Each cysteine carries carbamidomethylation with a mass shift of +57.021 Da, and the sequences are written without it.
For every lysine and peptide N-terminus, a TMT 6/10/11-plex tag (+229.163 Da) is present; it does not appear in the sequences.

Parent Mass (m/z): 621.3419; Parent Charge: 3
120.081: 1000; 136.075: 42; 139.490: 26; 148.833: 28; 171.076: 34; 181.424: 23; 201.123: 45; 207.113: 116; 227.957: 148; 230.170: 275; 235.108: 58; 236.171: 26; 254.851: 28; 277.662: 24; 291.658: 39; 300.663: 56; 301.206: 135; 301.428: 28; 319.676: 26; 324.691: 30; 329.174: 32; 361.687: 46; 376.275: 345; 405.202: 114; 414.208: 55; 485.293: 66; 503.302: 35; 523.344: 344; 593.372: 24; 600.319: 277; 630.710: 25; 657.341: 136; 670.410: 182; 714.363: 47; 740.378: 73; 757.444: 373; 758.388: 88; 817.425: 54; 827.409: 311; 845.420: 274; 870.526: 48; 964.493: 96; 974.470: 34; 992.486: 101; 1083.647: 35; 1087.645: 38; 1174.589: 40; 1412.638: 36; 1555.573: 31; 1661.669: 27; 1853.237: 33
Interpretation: APSDGTSFLSFFK (prob. 99%)
Modifications: only the fixed ones
Elemental formula: C82[13C]8H134N16[15N]2O24
Backbone bonds with an ion: 11 of 12
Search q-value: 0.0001
Taxon: Drosophila melanogaster
Residues whose order the peaks leave open: P2-S3
Fragment annotation: {"y(1)": 376.28, "y(2)": 523.34, "y(3)": 670.41, "y(4)": 757.44, "y(5)": 870.53, "b(1)": 301.21, "b(3)": 485.29, "b(4)": 600.32, "b(5)": 657.34, "b(6)": 758.39, "b(7)": 845.42, "b(8)": 992.49, "b(6)-H2O": 740.38, "b(7)-H2O": 827.41, "b(8)-H2O": 974.47, "b(10)-H2O": 1174.59, "a(7)": 817.43, "a(8)": 964.49, "int. LS": 201.12, "int. SF-CO": 207.11, "int. SF": 235.11, "F immonium": 120.08, "whole tag": 230.17}

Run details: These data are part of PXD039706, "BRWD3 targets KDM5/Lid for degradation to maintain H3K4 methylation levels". Source species: Drosophila melanogaster. Recorded for this sample: material: embryos; time: 18-24 h after egg laying; extract: anti-HA immunoprecipitation; mixed conditions: BRWD3-HA IP and Oregon-R control IP, 3 replicates each. Proteins were proteolysed with trypsin. Instrument = Orbitrap Fusion; fragmentation = HCD.